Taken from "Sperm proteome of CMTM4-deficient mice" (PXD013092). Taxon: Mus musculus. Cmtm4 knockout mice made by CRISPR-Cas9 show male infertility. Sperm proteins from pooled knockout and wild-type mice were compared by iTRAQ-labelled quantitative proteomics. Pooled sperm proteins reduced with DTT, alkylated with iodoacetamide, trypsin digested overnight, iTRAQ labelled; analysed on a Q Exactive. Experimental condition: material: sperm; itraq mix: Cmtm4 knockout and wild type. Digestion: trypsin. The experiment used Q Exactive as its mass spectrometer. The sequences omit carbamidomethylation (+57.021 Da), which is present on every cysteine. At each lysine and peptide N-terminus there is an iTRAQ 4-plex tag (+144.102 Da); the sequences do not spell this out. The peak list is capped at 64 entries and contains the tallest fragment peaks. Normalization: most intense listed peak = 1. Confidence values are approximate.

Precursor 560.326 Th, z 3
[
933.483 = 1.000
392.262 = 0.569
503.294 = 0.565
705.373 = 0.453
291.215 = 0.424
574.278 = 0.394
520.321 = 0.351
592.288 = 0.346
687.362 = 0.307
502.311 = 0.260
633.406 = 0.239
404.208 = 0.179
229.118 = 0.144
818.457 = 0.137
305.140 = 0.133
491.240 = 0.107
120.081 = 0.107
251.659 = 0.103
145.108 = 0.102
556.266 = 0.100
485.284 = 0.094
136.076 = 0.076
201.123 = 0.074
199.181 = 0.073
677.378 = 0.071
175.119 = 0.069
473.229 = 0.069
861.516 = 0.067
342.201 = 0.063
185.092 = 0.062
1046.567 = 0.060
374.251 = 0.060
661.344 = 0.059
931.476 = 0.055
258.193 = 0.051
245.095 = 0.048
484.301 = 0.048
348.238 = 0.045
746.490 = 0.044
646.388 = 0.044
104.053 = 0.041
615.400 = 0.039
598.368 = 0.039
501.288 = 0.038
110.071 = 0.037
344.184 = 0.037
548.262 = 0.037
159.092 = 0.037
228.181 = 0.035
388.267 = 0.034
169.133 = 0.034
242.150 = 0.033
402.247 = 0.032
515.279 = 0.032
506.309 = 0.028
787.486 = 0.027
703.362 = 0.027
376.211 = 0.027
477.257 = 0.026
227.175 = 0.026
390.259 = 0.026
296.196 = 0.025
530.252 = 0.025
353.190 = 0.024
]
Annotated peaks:
291.215 → y1
392.262 → y2
520.321 → y3
633.406 → y4
746.490 → y5
861.516 → y6
305.140 → b1
404.208 → b2
491.240 → b3
592.288 → b4
705.373 → b5
818.457 → b6
933.483 → b7
1046.567 → b8
374.251 → y2-H2O
502.311 → y3-H2O
503.294 → y3-NH3
251.659 → y3-H2O^2
615.400 → y4-H2O
473.229 → b3-H2O
574.278 → b4-H2O
687.362 → b5-H2O
376.211 → a2
677.378 → a5
199.181 → int. LL-CO
201.123 → int. LD-CO
227.175 → int. LL
229.118 → int. LD
242.150 → int. IQ
342.201 → int. LLD
145.108 → tag ion
Peptide: CVSTLLDLIQTK
Reliability: 0.99
Other candidates: none
Mods: only the fixed ones; Chemical formula: C68[13C]6H131N17[15N]2O22S; Explained intensity: 81%; Neutral mass: 1677.956 Da; Order taken from the database: none